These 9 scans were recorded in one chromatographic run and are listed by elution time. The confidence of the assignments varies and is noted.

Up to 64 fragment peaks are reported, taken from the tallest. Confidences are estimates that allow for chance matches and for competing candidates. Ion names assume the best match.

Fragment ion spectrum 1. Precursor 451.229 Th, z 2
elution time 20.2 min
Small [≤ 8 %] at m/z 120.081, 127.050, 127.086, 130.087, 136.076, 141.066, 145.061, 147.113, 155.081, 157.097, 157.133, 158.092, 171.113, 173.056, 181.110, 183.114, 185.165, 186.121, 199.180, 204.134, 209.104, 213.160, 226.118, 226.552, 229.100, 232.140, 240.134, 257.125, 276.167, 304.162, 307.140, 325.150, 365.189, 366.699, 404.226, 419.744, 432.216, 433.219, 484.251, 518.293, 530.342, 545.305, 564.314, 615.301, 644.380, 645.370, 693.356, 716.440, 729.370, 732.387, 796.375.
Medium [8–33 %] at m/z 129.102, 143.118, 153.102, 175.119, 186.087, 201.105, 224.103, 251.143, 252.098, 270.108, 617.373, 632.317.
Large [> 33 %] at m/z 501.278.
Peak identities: y1 +R at 175.119; y2 +E at 304.162; y4 +FI at 564.314; y5 +E at 693.356; b2 +AH at 209.104; y1-NH3 at 158.092; a2 at 181.110; Imm-F at 120.081
Peptide: AHEFIER [tentative, 50%] or other [tentative, 50%]

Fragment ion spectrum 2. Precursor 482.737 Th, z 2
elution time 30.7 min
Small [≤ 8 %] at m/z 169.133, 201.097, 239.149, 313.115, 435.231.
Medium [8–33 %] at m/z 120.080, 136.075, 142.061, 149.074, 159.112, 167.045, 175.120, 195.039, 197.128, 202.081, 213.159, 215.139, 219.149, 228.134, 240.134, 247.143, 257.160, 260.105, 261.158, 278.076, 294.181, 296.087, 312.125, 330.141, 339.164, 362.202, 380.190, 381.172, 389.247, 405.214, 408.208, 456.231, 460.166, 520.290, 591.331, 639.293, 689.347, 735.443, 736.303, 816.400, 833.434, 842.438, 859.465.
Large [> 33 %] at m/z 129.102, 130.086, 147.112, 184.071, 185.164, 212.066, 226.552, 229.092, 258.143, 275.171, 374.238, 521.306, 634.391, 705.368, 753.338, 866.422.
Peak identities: y1 +R at 175.120; y3 +TL at 389.247; y4 +M at 520.290; y5 +A at 591.331; y6 +N at 705.368; y7 +Q at 833.434; b2 +MQ at 260.105; y7-NH3 at 816.400; y7-H2O 2+ at 408.208
Peptide: MQNAMTLR [fairly confident, 90%]
Modifications: none
Monoisotopic mass: 963.4630 Da
Bonds covered: 6 of 7
Species: Fervidobacterium pennivorans

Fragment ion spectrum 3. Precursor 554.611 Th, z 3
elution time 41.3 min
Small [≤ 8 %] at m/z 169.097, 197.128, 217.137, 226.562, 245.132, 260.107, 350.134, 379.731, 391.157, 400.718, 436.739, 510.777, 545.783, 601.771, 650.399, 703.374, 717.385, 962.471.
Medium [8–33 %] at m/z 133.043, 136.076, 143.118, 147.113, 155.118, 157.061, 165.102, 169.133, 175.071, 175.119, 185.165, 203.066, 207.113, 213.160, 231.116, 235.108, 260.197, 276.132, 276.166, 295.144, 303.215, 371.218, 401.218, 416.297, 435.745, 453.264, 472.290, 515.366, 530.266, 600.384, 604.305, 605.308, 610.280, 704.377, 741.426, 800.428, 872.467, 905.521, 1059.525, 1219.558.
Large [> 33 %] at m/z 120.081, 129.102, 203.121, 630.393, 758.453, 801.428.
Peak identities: y4 at 472.290; y5 +K at 600.384; y8 +SC[Carbamidomethyl]D at 962.471; y9 +P at 1059.525; y9 2+ at 530.266; y10 +C[Carbamidomethyl] at 1219.558; y10 2+ at 610.280; b2 +VM at 231.116; y10-NH3 2+ at 601.771; a2 at 203.121; Imm-C(cam) at 133.043
Peptide: VMLVC[Carbamidomethyl]PSC[Carbamidomethyl]DKPTRV [fairly confident, 90%]
Modifications: carbamidomethylation on C5 and carbamidomethylation on C8
Monoisotopic mass: 1660.8099 Da
Bonds covered: 6 of 13
Species: Fervidobacterium pennivorans

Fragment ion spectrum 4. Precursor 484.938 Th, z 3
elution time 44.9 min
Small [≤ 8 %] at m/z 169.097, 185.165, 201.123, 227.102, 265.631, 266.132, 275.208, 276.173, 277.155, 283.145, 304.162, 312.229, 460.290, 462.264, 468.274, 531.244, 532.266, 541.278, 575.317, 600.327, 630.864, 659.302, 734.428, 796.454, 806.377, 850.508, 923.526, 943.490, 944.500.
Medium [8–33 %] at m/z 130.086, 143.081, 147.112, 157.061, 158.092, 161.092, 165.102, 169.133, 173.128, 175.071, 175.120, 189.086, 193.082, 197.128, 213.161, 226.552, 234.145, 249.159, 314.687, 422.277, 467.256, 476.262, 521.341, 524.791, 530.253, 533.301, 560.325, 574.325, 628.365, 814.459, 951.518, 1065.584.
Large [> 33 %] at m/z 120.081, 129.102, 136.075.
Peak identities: y2 +SS at 193.082; b5 at 600.327; b7 +IT at 814.459; b8 +H at 951.518; b8 2+ at 476.262; b9 2+ +P at 524.791; b10 2+ +V at 574.325; b11 2+ +L at 630.864; y2-H2O at 175.071; b2-NH3 2+ at 120.081; b7-H2O at 796.454; b8-H2O 2+ at 467.256; a8 at 923.526
Peptide: RVIAC[Carbamidomethyl]ITHPVLSS [confident, 99%]
Modifications: carbamidomethylation on C5
Monoisotopic mass: 1451.7919 Da
Bonds covered: 6 of 12
Species: Fervidobacterium pennivorans

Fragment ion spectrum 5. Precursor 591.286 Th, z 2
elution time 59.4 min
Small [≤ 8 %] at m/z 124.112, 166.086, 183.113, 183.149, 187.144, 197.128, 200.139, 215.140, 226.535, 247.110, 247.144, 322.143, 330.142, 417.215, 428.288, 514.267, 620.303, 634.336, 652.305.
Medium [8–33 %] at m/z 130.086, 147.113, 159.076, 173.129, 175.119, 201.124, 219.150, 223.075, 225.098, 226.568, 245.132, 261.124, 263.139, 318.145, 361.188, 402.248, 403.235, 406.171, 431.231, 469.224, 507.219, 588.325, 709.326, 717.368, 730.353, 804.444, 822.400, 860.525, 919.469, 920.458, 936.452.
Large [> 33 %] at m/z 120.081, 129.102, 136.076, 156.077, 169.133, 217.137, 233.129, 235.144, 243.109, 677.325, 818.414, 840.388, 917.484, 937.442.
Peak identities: y1 +H at 156.077; y2 +S at 243.109; y3 +Y at 406.171; y4 +T at 507.219; y5 +I at 620.303; y6 +G at 677.325; y7 +Y at 840.388; y8 +P at 937.442; y8 2+ at 469.224; b2 +IM at 245.132; y2-H2O at 225.098; a2 at 217.137; int. PYG at 318.145; int. PYGI at 431.231; Imm-Y at 136.076
Peptide: IMPYGITYSH [confident, 99%]
Modifications: none
Monoisotopic mass: 1180.5587 Da
Bonds covered: 8 of 9
Species: Fervidobacterium pennivorans

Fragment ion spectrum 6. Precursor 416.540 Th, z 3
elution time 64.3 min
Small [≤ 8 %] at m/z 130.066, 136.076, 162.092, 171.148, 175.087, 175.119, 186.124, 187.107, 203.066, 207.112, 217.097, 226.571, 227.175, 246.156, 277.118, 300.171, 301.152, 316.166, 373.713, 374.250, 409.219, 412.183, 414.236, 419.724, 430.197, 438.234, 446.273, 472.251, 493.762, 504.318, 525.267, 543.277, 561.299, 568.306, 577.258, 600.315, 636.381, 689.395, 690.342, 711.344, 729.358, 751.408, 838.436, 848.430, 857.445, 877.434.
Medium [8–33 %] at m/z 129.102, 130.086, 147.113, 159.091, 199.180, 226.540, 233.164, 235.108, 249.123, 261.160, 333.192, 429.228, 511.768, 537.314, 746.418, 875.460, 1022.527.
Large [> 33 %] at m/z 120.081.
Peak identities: y1 +K at 147.113; y3 +AR at 374.250; y4 +Y at 537.314; y5 +V at 636.381; y6 +D at 751.408; y7 +S at 838.436; y7 2+ at 419.724; y1-H2O at 129.102; y1-NH3 at 130.086; a2 at 235.108; Imm-F at 120.081; Imm-Y at 136.076
Peptide: DFFSDVYARK [fairly confident, 95%]
Modifications: none
Monoisotopic mass: 1246.5982 Da
Bonds covered: 6 of 9
Species: Fervidobacterium pennivorans

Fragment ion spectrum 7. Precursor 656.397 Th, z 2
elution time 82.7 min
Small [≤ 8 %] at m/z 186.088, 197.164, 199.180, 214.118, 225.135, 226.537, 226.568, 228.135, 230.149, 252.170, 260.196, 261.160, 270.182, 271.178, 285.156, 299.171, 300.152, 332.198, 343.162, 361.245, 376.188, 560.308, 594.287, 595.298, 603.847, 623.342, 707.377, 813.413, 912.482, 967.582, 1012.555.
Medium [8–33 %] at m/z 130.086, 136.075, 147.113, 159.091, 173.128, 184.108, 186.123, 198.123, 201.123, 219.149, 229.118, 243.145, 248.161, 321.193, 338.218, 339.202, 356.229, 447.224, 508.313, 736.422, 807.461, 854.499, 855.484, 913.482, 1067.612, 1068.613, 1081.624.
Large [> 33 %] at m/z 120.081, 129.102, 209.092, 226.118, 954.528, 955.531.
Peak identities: b8 at 854.499; b9 +I at 967.582; b10 +N at 1081.624; y10-H2O at 1067.612; y10-NH3 at 1068.613; a2 at 199.180
Peptide: LLKEVGVDINVL [tentative, 50%] or other [tentative, 50%]

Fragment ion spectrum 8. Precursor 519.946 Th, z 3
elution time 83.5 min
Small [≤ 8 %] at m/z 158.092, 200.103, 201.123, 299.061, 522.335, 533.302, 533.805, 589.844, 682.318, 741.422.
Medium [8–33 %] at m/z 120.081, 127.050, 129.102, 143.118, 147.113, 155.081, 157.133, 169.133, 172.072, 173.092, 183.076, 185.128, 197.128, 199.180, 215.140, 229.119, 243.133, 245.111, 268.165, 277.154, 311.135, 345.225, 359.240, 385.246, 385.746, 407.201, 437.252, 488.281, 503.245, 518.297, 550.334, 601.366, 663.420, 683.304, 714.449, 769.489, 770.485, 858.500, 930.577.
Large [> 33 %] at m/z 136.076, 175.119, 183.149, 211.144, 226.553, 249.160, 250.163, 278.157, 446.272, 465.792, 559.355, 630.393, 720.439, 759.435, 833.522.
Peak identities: y1 +R at 175.119; y3 +GL at 345.225; y4 +T at 446.272; y5 +I at 559.355; y6 +A at 630.393; y7 +E at 759.435; y8 +V at 858.500; b2 +GN at 172.072; y1-NH3 at 158.092; y7-H2O at 741.422; b7-H2O at 682.318; b7-NH3 at 683.304; int. ITGL at 385.246
Peptide: GNGQTELVEAITGLR [confident, 99%]
Modifications: none
Monoisotopic mass: 1556.8158 Da
Bonds covered: 8 of 14
Species: Fervidobacterium pennivorans

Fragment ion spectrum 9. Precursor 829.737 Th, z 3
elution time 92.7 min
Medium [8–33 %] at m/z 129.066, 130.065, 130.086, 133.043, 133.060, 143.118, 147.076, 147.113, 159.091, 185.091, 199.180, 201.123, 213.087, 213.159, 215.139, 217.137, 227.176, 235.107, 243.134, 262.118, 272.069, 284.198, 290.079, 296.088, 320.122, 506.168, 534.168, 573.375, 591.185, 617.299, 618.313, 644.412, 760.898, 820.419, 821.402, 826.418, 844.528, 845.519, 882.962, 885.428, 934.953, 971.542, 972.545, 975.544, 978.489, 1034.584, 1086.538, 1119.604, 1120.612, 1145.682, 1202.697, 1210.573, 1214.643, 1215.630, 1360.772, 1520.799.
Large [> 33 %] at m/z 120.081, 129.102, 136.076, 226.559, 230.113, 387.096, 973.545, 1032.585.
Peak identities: y1 +K at 147.113; y5 at 573.375; y6 +A at 644.412; y8 +SI at 844.528; y10 +GM at 1032.585; y11 +I at 1145.682; y12 +G at 1202.697; y14 +GT at 1360.772; y15 +C[Carbamidomethyl] at 1520.799; y15 2+ at 760.898; y16 2+ +M at 826.418; y17 2+ +L at 882.962; b2 +EC[Carbamidomethyl] at 290.079; y1-H2O at 129.102; y1-NH3 at 130.086; b2-H2O at 272.069; b3-H2O at 387.096; b4-H2O at 534.168; b5-H2O at 591.185; int. GIL at 284.198; Imm-F at 120.081; Imm-C(cam) at 133.043
Peptide: EC[Carbamidomethyl]DFGILMC[Carbamidomethyl]GTGIGMSIAANKIK isolated at M+1 [confident, 99%]
Modifications: carbamidomethylation on C2 and carbamidomethylation on C9
Monoisotopic mass: 2485.1837 Da
Bonds covered: 12 of 22
Species: Fervidobacterium pennivorans

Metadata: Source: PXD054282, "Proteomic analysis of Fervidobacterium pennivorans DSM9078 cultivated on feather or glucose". Sampled organism(s): Fervidobacterium pennivorans DSM 9078. Experimental condition: strain: DSM 9078; genome: CP003260. The sample was digested using trypsin. Data were collected on Orbitrap Exploris 480.